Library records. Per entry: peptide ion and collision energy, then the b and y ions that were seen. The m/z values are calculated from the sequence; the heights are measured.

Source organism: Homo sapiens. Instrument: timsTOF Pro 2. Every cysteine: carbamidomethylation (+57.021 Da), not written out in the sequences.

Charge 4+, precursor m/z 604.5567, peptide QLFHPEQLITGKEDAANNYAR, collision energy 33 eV
354.675 50 y6²⁺
409.219 19 y3
440.719 48 b7²⁺
497.261 54 b8²⁺
523.262 100 y4
526.277 27 b4
553.803 29 b9²⁺
604.786 56 y11²⁺
637.305 89 y5
655.310 40 y12²⁺
708.342 39 y6
711.852 80 y13²⁺
752.373 27 b6
768.394 62 y14²⁺
779.379 31 y7
832.424 49 y15²⁺
854.439 31 b15²⁺
880.431 31 b7
894.406 51 y8
896.945 42 y16²⁺
945.471 44 y17²⁺
993.515 26 b8
1023.449 47 y9
1106.599 23 b9
1151.544 38 y10
1208.565 41 y11
1264.668 32 b11
1309.613 33 y12

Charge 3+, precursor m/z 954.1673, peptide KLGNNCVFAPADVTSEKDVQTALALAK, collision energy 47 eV
331.234 49 y3
579.348 67 y11²⁺
586.798 91 b11²⁺
687.324 42 b6
687.385 79 y13²⁺
786.393 77 b7
914.567 27 y9
933.461 47 b8
973.967 44 b18²⁺
1004.498 30 b9
1029.594 58 y10
1101.551 53 b10
1265.634 43 b24²⁺
1286.731 36 y12
1310.158 100 y25²⁺

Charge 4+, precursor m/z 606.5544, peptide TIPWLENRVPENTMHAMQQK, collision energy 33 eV
275.171 50 y2
371.687 95 y6²⁺
498.271 14 b4
534.270 61 y4
544.752 84 y9²⁺
605.308 80 y5
657.800 86 y11²⁺
707.334 57 y12²⁺
742.366 76 y6
785.385 56 y13²⁺
842.406 100 y14²⁺
873.407 30 y7
906.928 67 y15²⁺
963.470 93 y16²⁺
974.455 54 y8
1056.509 54 y17²⁺
1088.498 32 y9
1314.593 14 y11